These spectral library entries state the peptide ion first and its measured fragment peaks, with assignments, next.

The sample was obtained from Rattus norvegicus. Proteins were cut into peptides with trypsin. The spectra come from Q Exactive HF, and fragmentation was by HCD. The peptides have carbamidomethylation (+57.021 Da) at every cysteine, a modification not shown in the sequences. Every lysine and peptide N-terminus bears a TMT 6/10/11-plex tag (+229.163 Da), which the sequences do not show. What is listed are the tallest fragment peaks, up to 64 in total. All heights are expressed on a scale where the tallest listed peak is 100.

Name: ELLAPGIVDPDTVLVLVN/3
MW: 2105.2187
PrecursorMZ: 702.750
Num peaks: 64
120.0813 8
133.0611 30 y1
136.0758 3
155.0817 14 internal PG
183.1494 5
185.1652 12 internal IV-CO
201.1231 3 internal TV
211.1453 3
213.0874 5 internal DP
213.1598 15 internal IV
215.1031 7 y2-NH3
215.1391 3
230.1703 5 cleaved tag
232.1293 16 y2
240.1711 17
268.1658 7 internal PGI
296.1248 23 internal PDT-H2O
314.1354 14 internal PDT
345.2159 4 y3
353.1790 3
359.2129 4 b1
376.2761 12
385.2089 3 internal GIVD
395.1930 6
395.2602 5
405.7496 4
411.1523 8
413.2045 8 internal PDTV
429.1627 3 internal DPDT
462.2912 4
472.2990 10 b2
482.2635 14 internal PGIVD
498.2938 4
508.2779 4
510.2184 8
523.3442 7
526.2877 11 internal PDTVL
528.2277 4
563.3158 3
585.3823 33 b3
594.3843 6
607.3456 4
625.3575 13 internal PDTVLV
641.3140 9
655.4206 3
656.4199 100 b4
722.4342 5
725.9038 5
738.4408 6
740.3820 14
766.4347 5
777.3728 4
795.3923 3
810.4941 50 b6
839.4587 4
853.4670 5
894.4576 5
895.6068 4
923.5782 24 b7
932.5444 4
952.5308 3 y9-NH3
1007.5406 5
1022.6489 13 b8
1137.6763 26 b9
Match probability: 99%

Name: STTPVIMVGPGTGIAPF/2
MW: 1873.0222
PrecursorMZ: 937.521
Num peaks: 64
104.0533 6 imm. M
120.0808 3 imm. F
136.0760 3
141.1024 5 internal AP-CO
155.0817 4 internal GP
166.0856 3 y1
169.0973 12 internal AP
212.1036 3 internal GPG
228.1343 2
230.1705 7 cleaved tag
238.1191 6 internal PGT-H2O
256.1293 6 internal PGT
263.1392 100 y2
269.1245 2
285.1560 2
295.1403 11
304.3023 3
313.1512 10 internal GPGT
329.2390 7
334.1769 24 y3
352.1620 5
370.1732 3
398.2404 6
414.7563 8
418.2503 3 b2
426.2355 4 internal PGTGI
430.2851 6
455.2642 5
465.2468 6
469.2824 4
479.2636 5
480.2744 8
483.2570 4
497.2734 8 internal PGTGIA
519.2986 23 b3
526.2972 4
529.8098 4
536.2842 9
543.3724 10
547.2851 3
554.2922 8
558.3242 3
614.4119 4
687.4285 5 a5
715.4203 23 b5
734.3647 5
759.4050 3 y8
800.5131 5 a6
811.4957 3
816.4255 3 y9
828.5041 42 b6
838.4986 8
839.4843 32
847.4474 5
909.5729 6
910.5587 41
959.5451 47 b7
1017.5640 4
1030.6276 3
1058.6138 48 b8
1115.6362 34 b9
1427.7799 4 b13
1540.8584 5 b14
1611.9181 6
Match probability: 99%